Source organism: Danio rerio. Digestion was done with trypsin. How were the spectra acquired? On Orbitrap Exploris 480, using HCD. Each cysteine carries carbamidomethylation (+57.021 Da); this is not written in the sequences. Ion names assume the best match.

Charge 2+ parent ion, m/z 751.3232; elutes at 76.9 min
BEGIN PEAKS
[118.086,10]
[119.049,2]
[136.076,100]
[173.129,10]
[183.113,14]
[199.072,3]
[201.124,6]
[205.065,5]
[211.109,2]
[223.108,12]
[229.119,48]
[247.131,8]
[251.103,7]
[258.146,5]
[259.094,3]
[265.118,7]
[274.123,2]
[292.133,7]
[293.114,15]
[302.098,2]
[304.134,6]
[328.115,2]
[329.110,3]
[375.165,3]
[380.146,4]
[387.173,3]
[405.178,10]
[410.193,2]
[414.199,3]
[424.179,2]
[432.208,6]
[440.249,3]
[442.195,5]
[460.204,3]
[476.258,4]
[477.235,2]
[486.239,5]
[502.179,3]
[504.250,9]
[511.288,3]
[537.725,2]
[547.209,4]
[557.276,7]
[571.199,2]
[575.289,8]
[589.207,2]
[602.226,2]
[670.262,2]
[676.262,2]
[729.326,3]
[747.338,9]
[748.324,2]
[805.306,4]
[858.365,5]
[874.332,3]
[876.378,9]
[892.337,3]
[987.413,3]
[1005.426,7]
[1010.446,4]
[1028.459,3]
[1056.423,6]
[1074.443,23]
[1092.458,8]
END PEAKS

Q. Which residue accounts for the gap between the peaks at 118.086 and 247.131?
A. Between the peaks lies a gap of 129.045, matching glutamate (E), for which the residue mass is 129.043.

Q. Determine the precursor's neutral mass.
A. It comes to 1500.632 Da, via (m/z − 1.00728) × 2.

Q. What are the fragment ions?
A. 118.086 is y(1), 136.076 is imm Y, 173.129 is a(2), 183.113 is b(2)-H2O, 201.124 is b(2), 205.065 is int. GM[Oxidation], 223.108 is int. SY-CO, 229.119 is y(2)-H2O, 247.131 is y(2), 251.103 is int. SY, 258.146 is b(3), 259.094 is int. EE, 265.118 is int. YE-CO, 293.114 is int. YE, 302.098 is int. GDE, 304.134 is int. VGM[Oxidation], 380.146 is int. ESY, 387.173 is b(4)-H2O, 405.178 is b(4), 410.193 is y(3), 440.249 is b(5)-CH4SO, 476.258 is a(5), 486.239 is b(5)-H2O, 504.250 is b(5), 511.288 is b(6)-CH4SO, 557.276 is b(6)-H2O, 575.289 is b(6), 729.326 is b(8)-H2O, 747.338 is b(8), 858.365 is b(9)-H2O, 876.378 is b(9), 987.413 is b(10)-H2O, 1005.426 is b(10), 1028.459 is b(11)-CH4SO, 1074.443 is b(11)-H2O, 1092.458 is b(11)

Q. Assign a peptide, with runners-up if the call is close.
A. TVGM[Oxidation]VAGDEESYEV (99%)